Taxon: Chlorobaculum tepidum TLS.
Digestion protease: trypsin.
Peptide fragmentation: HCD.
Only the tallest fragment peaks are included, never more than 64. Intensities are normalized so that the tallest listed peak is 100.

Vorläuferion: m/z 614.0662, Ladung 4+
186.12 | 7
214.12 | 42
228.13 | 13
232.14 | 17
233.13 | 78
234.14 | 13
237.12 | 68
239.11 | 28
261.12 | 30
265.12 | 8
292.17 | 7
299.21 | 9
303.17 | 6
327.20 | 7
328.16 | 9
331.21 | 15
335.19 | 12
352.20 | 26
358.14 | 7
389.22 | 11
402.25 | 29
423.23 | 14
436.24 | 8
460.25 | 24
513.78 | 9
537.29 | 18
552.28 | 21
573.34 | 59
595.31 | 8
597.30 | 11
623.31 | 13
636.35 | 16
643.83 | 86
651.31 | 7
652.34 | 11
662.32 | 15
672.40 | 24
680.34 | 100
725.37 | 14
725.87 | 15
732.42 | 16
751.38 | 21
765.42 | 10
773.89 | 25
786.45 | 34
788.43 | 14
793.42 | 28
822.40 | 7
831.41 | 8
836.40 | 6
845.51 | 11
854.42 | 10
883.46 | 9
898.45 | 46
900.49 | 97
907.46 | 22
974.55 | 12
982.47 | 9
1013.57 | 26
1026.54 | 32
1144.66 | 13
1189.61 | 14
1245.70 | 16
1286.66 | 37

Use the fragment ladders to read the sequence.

The uncharged mass of the precursor at m/z 614.0662 (4+) is 2452.236 Da.

y ladder from the C-terminus, baseline water + proton = 19.018:
y2 234.14: +215.12 = a gap consistent with K + S
y3 335.19: +101.05 = T
y4 436.24: +101.05 = T
y5 537.29: +101.05 = T
y6 636.35: +99.06 = V
y7 751.38: +115.03 = D
y8 898.45: +147.07 = F
y9 1026.54: +128.09 = K
y10 1189.61: +163.07 = Y
y11 1286.66: +97.05 = P
Last y ion to whole peptide (MH+): 1166.58 = an unresolved gap

Stepping through the b ions from the N-terminus, beginning from a proton (1.007):
b2 239.11: +238.10 = a gap consistent with H + T
b3 352.20: +113.09 = L/I
b4 423.23: +71.03 = A
b5 552.28: +129.05 = E
b6 623.31: +71.03 = A
b7 680.34: +57.03 = G
b8 793.42: +113.08 = L/I
b9 907.46: +114.04 = N

Given the precursor mass, the b ion at 907.46 and the y ion at 1286.66 break bonds that are 260.13 apart: a gap consistent with L/I + M(+15.99), or P + Y

Reading, N- to C-terminus: [238.10]LAEAGLN[260.13]PYKFDVTTT[215.12] (unresolved stretches are given as masses). Leu and Ile weigh the same, so both are written L.

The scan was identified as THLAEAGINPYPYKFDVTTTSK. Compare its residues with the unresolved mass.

238.10 = TH (calculated 238.107)
260.13 = PY (calculated 260.116)
215.12 = SK (calculated 215.127)
Calculated mass 2452.227 Da; observed 2452.236 Da.

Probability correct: 99%
Peak labels: 680.34 b7+; 643.83 y11++; 233.13 internal PY-CO; 898.45 y8+; 1286.66 y11+; 1026.54 y9+; 261.12 internal PY; 239.11 b2+; 793.42 b8+; 352.20 b3+; 773.89 y13++; 907.46 b9+; 552.28 b5+; 751.38 y7+; 537.29 y5+; 636.35 y6+; 662.32 b7-H2O+; 725.87 y12++ isotope; 725.37 y12++; 423.23 b4+; 1189.61 y10+; 623.31 b6+; 228.13 internal IN; 234.14 y2+; 335.19 y3+; 652.34 a7+; 389.22 internal PYK; 765.42 a8+; 513.78 y9++; 436.24 y4+; 595.31 y10++; 292.17 internal YK; 822.40 y14-NH3++; 651.31 internal PYKFD
Probably mixed in: GGVINNVLEVGR (2+), giving 214.12 b3+; 232.14 y2+; 327.20 b4+; 331.21 y3+; 460.25 y4+; 573.34 y5+; 672.40 y6+; 786.45 y7+; 900.49 y8+; 1013.57 y9+